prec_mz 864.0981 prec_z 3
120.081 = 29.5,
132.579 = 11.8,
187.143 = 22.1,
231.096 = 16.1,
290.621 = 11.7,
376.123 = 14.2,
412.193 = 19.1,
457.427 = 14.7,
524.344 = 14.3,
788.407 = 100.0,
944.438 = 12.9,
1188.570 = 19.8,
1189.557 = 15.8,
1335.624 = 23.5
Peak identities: 788.407 -> y8, 120.081 -> Imm-F, 1335.624 -> y13, 1188.570 -> y12, 231.096 -> b2, 944.438 -> b8
Sequence: TELKNDENVLVFGEDVGVN[Ammonia-loss]GGVFR
Chance of being right: 0.35

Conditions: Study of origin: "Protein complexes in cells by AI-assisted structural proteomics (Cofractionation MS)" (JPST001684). This sample is of Bacillus subtilis subsp. subtilis str. 168 origin. The digestion used trypsin. Mass spectrometer used: Q Exactive.